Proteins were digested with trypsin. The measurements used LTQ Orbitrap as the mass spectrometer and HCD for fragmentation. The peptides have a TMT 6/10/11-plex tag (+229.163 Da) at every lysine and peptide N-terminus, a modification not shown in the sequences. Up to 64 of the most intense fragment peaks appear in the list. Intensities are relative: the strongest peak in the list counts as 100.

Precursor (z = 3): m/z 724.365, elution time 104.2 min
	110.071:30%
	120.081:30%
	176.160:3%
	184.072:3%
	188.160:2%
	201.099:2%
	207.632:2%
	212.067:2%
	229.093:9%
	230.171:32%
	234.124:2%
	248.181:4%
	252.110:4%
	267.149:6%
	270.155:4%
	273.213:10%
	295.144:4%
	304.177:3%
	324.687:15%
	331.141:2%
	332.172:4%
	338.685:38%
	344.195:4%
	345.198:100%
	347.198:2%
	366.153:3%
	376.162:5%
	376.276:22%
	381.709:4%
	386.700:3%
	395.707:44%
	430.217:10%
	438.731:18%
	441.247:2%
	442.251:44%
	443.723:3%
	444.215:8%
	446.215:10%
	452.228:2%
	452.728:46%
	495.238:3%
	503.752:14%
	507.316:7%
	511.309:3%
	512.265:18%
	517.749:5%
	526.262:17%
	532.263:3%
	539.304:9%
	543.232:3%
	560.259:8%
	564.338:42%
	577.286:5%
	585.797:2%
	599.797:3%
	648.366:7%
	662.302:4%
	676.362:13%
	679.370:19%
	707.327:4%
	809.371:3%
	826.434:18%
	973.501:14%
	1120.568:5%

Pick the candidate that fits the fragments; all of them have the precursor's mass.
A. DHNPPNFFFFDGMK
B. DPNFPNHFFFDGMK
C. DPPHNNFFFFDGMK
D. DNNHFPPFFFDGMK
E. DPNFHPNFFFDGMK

Final answer: C, DPPHNNFFFFDGMK. Matched b and y ions stand at 12 for A, 11 for B, 16 for C, 10 for D and 11 for E.

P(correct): 0.99
Labelled peaks: 110.07 -> immonium H | 120.08 -> immonium F | 201.10 -> int NN-CO | 229.09 -> int NN | 230.17 -> cleaved tag | 252.11 -> int HN | 267.15 -> int FF-CO | 295.14 -> int FF | 332.17 -> int PPH | 338.69 -> b4++ | 345.20 -> b1+ | 366.15 -> int HNN | 376.16 -> int NNF | 376.28 -> y1+ | 386.70 -> b5-H2O++ | 395.71 -> b5++ | 442.25 -> b2+ | 443.72 -> b6-H2O++ | 444.22 -> b6-NH3++ | 446.22 -> int PPHN | 452.73 -> b6++ | 507.32 -> y2+ | 511.31 -> a3+ | 517.75 -> b7-NH3++ | 526.26 -> b7++ | 539.30 -> b3+ | 560.26 -> int PPHNN | 564.34 -> y3+ | 577.29 -> y12+++ | 599.80 -> b8++ | 648.37 -> a4+ | 676.36 -> b4+ | 679.37 -> y4+ | 707.33 -> int PPHNNF | 826.43 -> y5+ | 973.50 -> y6+ | 1120.57 -> y7+